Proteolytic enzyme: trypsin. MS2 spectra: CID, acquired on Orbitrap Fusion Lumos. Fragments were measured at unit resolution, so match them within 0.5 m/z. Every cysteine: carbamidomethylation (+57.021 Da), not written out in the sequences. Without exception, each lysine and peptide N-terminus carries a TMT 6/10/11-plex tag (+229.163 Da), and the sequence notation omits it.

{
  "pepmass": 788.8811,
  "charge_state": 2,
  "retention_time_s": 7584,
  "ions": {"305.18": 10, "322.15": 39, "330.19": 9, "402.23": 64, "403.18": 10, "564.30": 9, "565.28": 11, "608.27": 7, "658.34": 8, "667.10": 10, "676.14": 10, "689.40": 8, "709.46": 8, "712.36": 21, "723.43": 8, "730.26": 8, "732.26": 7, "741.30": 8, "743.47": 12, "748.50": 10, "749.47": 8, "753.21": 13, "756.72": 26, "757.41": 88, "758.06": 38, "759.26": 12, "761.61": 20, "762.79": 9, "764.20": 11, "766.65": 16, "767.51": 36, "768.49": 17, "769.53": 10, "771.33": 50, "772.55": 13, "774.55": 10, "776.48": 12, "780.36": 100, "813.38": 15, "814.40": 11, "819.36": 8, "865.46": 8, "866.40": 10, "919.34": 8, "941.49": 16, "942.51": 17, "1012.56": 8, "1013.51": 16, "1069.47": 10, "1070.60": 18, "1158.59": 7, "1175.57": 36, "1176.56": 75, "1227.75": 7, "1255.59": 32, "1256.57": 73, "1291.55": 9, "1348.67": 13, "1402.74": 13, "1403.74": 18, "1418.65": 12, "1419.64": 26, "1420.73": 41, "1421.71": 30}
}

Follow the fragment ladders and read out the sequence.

The precursor has m/z 788.8811 and charge 2+, which gives a neutral mass of 1575.748 Da.

y ladder, starting at 19.018 for water plus a proton, read from the C-terminus:
y2 322.15: +303.13 = a gap that may be F + R, or M(+15.99) + R (this step gives no order)
y? 865.46: +543.31 = a gap that may be K(+229.16) + W (this step gives no order)
y? 1012.56: +147.10 = F
y? 1175.57: +163.01 = Y
From the last y ion to the intact peptide (MH+): 401.18 = a gap that may be A + T, or D + G, after taking off the terminal +229.16 (this step gives no order)

Reading the b ions from the N-terminus, with a proton (1.007) as the start:
b2 402.23: +401.22 = a gap that may be A + T, or D + G, after taking off the terminal +229.16 (this step gives no order)
b3 565.28: +163.05 = Y
b4 712.36: +147.08 = F
b5 813.38: +101.02 = T
b6 941.49: +128.11 = Q
b7 1069.47: +127.98 = Q
b? 1255.59: +186.12 = a gap that may be W, or A + D, or E + G, or S + V (this step gives no order)
b? 1402.74: +147.15 = F
Step from the final b ion to the whole peptide (MH+ - H2O): 156.00 = R

The steps fix <401.22>YFTQQ<186.12>FR, where a mass stands for residues that they leave open.

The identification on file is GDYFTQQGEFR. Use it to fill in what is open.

401.22: (tmt)-GD, 401.211 by calculation
186.12: GE, 186.064 by calculation
The whole peptide comes to 1575.752 Da, against 1575.748 measured.

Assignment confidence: confident
Identified fragments: y2-NH3 = 305.18; y2 = 322.15; b2 = 402.23; b2 13C = 403.18; b3 = 565.28; b4 = 712.36; p-H2O^2+ = 780.36; b5 = 813.38; y7 = 865.46; b6 = 941.49; y8 = 1012.56; b7 = 1069.47; y9-NH3 = 1158.59; y9 = 1175.57; b9 = 1255.59; b10 = 1402.74